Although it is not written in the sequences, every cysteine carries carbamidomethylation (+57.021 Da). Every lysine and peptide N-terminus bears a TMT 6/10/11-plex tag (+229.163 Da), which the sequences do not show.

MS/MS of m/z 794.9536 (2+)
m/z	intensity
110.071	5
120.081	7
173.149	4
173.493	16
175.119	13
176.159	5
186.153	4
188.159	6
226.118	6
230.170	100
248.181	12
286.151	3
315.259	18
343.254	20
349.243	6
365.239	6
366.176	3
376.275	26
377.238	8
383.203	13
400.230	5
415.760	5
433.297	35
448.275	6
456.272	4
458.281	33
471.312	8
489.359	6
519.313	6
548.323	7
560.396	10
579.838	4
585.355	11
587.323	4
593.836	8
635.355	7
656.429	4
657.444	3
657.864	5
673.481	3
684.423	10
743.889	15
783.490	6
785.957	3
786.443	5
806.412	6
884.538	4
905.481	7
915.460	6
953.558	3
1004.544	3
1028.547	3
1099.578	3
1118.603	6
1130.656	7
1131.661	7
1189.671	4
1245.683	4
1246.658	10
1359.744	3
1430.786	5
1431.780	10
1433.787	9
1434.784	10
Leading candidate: IQNVVTSFAPQR [0.99]
Formula: C68[13C]4H118N19[15N]O20; Intensity explained: 44%; Cleavages seen: 8 of 11; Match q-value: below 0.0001
Ions assigned:
y1	175.119
y3	400.230
y7	806.412
y8	905.481
y9	1004.544
y10	1118.603
y11	1246.658
b1	343.254
b2	471.312
b3	585.355
b4	684.423
b5	783.490
b6	884.538
b9	1189.671
y2-NH3	286.151
y3-NH3	383.203
b7-H2O	953.558
a1	315.259
a4	656.429
precursor-NH3++	786.443
immonium F	120.081
tag ion	230.170
Another precursor seems to contribute: LDEAEQLALK/2 at m/z 794.47, with y1 376.275, b2 458.281, y2 489.359, y3 560.396, b3 587.323, y4 673.481, b6 915.460, b7 1028.547, b8 1099.578, y8 1130.656, y9 1245.683

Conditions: Sample organism: Sus scrofa domesticus. The study asks how low cumulative doses of doxorubicin affect the myocardium of pigs with pre-existing left ventricular pressure overload from aortic banding. Sixteen pigs were split into control, doxorubicin, banding and banding plus doxorubicin groups, and the heart tissue was analysed by TMT10plex quantitative proteomics, with groups mixed within each multiplex run. Sample conditions: strain: Large White; material: myocardial tissue. Peptides were produced with trypsin as the protease. Fragmentation was carried out by HCD, with Orbitrap Fusion as the instrument.